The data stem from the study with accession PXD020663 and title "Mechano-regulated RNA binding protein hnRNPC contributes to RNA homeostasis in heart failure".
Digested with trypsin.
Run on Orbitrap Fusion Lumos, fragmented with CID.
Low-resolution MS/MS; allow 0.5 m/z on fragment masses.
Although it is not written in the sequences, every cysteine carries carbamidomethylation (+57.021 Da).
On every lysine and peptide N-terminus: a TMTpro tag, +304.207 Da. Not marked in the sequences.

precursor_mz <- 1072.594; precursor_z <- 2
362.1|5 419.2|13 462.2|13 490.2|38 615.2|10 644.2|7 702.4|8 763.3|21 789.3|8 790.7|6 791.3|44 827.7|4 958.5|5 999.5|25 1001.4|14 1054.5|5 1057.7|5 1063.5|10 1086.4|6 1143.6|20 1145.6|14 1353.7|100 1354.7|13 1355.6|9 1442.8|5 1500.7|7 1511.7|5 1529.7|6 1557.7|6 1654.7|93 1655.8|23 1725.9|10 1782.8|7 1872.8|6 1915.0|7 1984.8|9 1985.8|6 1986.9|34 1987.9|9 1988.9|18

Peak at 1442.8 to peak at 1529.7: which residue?
For a gap of 86.9, the match is serine (S), with residue mass 87.0.

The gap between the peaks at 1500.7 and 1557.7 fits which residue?
Spacing 57.0 -> glycine (G), residue mass 57.0.

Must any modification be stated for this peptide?
No modification to report.

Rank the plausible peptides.
GGAPGFPLGSPLSSPVFPR
Assignment confidence: 0.99

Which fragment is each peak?
1353.7 y13, 1654.7 y16, 791.3 b6, 490.2 b3, 999.5 y9, 1655.8 y16+i, 763.3 a6, 1143.6 y11, 1145.6 b10, 1001.4 b8, 1354.7 y13+i, 419.2 b2 or y3, 462.2 a3, 1063.5 p-18(2+), 615.2 y5, 1725.9 y17 or b16, 702.4 y6, 789.3 y7, 1500.7 y14, 644.2 b5, 1782.8 y18, 1872.8 b17, 1557.7 y15, 1086.4 y10, 1529.7 b14, 362.1 b1, 1511.7 b14-18, 1442.8 b13, 827.7 y16(2+)

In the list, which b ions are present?
b1, b3, b5, b6, b8, b10, b13, b14 and b17.

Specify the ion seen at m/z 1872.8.
The peak at m/z 1872.8 is the ion b17, which here means the first 17 residues (GGAPGFPLGSPLSSPVF), charge 1+.

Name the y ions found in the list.
y5, y6, y7, y9, y10, y11, y13, y14, y15, y16 and y18.